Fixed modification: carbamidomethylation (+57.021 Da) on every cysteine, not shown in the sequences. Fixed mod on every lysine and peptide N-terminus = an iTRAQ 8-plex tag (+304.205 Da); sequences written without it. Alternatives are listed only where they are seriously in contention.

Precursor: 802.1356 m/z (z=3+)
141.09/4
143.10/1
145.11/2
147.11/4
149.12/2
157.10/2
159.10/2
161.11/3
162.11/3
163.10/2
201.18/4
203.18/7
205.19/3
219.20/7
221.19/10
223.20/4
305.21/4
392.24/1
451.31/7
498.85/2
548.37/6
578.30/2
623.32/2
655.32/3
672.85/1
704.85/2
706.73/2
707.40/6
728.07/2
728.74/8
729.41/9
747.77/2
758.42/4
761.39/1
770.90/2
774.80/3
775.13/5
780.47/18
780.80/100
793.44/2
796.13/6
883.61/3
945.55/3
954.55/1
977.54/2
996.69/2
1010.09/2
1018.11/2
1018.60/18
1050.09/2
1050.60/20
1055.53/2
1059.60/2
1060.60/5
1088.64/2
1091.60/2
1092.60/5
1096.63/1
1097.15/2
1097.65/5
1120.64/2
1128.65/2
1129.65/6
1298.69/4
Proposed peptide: SM(+15.99)REEGGLEVIKK
Confidence: 0.90
Modifications: oxidation on M2
Elemental formula: C83[13C]21H182N27[15N]3O31S
Error: -3.1 ppm
Bond coverage: 5 of 12
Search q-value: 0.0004
Observed mass: 2403.385 Da
Matched peaks: y1 = 451.31, y2 = 883.61, y3 = 996.69, y3^2 = 498.85, b1 = 392.24, b9^2 = 655.32, b10^2 = 704.85, b11^2 = 761.39, b12^2 = 977.54, precursor-CH4SO^3 = 780.80, precursor-H2O^3 = 796.13, whole tag = 305.21

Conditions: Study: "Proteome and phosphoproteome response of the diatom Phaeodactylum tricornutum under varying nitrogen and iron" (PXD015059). Sample species: Phaeodactylum tricornutum. Experimental condition: material: cells. Enzyme: trypsin. Instrument: LTQ Orbitrap Velos.